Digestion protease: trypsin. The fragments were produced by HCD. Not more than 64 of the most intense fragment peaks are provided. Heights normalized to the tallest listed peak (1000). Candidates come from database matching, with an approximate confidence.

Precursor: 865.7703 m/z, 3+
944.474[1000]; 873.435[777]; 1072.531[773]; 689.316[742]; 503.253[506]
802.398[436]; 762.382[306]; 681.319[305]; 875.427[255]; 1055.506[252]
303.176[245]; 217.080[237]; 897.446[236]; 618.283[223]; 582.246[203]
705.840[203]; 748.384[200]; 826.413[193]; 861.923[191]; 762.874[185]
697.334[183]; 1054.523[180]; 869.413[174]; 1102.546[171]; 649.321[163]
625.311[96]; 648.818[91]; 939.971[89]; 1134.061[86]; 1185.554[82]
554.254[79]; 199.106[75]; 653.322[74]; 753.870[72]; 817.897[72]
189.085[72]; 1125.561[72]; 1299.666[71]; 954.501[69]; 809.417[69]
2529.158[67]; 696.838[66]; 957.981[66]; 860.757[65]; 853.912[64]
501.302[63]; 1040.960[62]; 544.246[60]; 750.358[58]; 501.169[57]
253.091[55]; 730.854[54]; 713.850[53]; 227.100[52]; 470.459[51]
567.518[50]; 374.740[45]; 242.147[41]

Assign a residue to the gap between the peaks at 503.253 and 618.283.
The gap equals 115.030 and corresponds to aspartate (D), which has a residue mass of 115.027.

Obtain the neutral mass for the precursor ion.
From (m/z − 1.00728) × 3 we get 2594.289 Da.

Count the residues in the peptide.
A total of 23 residues.

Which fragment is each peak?
mz,ion
303.176,y2
503.253,y4
618.283,y5
689.316,y6
802.398,y7
873.435,y8
944.474,y9
1072.531,y10
1299.666,y12
957.981,y17++
217.080,b2
582.246,b5
681.319,b6
809.417,b7
648.818,b11++
705.840,b12++
762.382,b13++
826.413,b14++
861.923,b15++
897.446,b16++
1054.523,y10-H2O
1055.506,y10-NH3
696.838,b12-H2O++
697.334,b12-NH3++
753.870,b13-NH3++
817.897,b14-NH3++
189.085,a2
554.254,a5
653.322,a6
242.147,internal LQ
253.091,internal DH

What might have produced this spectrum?
SEIDHVKKQC[Carbamidomethyl]ANLQAAIADAEQR [almost certain]

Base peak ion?
m/z 944.474 = y9; the last 9 residues (AAIADAEQR), charge 1+.

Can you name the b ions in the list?
b2, b5, b6, b7, b11, b12, b13, b14, b15 and b16.